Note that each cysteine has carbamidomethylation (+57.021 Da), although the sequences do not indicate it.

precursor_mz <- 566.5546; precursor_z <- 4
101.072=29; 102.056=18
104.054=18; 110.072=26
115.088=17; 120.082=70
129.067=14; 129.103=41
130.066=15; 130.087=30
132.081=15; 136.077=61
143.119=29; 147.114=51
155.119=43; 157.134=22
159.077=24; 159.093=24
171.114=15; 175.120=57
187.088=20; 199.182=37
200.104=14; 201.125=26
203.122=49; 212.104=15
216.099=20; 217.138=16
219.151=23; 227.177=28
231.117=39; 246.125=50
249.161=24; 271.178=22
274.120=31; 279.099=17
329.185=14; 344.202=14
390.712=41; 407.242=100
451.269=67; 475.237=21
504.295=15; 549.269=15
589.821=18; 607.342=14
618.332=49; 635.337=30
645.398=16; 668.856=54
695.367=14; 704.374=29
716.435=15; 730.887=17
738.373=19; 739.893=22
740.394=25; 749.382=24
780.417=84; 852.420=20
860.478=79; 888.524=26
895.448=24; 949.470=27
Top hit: VMLLEAQAATGGIIDPHRNEK (confident)
Mods: none; Calculated mass: 2262.1791 Da; Backbone bonds with an ion: 10 of 20; Observed mass: 2262.189 Da
Fragment matches: y6 780.417 | y12^2+ 668.856 | y1 147.114 | y11^2+ 618.332 | a2 203.122 | y1-H2O 129.103 | y6^2+ 390.712 | b2 231.117 | y1-NH3 130.087 | imm. Q 101.072 | y13^2+ 704.374 | imm. H 110.072 | y14^2+ isotope 740.394 | y7 895.448 | y14^2+ 739.893 | y3-NH3^2+ 187.088 | TGG internal 216.099 | imm. M 104.054 | y10^2+ 589.821 | imm. E 102.056 | y14-H2O^2+ 730.887 | y13-H2O^2+ 695.367 | b3 344.202 | TGGI internal 329.185

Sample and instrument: Sample source (organism): Homo sapiens. Experimental condition: material: saliva; clinical group: healthy; fraction: 6. Dissociation method: HCD.